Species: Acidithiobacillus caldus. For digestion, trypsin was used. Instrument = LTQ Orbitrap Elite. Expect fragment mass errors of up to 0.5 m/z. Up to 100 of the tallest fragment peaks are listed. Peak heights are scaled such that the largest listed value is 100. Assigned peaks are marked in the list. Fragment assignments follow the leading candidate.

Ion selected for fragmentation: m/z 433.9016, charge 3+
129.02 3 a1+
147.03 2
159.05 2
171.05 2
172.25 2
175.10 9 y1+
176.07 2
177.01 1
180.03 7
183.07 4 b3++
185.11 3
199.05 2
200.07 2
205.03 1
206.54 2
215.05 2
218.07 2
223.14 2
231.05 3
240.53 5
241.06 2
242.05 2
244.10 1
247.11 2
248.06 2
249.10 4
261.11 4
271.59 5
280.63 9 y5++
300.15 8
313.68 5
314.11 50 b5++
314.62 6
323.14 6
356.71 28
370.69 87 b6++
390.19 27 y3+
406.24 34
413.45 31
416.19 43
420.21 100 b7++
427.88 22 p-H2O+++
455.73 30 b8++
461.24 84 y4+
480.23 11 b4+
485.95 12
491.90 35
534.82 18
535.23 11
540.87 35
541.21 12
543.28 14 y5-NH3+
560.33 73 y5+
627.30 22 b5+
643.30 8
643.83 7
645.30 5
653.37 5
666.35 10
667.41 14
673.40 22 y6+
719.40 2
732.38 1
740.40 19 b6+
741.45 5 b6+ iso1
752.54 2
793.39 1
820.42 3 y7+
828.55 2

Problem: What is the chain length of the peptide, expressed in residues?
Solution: Peptide length = 11 residues.

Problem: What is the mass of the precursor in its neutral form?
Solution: The m/z less the proton mass (1.00728), all multiplied by 3, is 1298.683 Da.

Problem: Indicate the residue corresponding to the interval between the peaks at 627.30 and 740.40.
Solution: The gap comes to 113.10. The residue that fits is leucine or isoleucine (L/I), residue mass 113.08.

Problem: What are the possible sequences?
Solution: RAHDFLVATNR - firm

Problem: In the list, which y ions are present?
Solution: y1, y3, y4, y5, y6 and y7.

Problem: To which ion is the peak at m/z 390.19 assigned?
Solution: The peak at m/z 390.19 belongs to y3+, i.e. the last 3 residues (TNR), charge 1+.

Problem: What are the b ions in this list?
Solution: b3, b4, b5, b6, b7 and b8.

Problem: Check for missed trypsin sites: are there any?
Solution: 1 missed, following R1.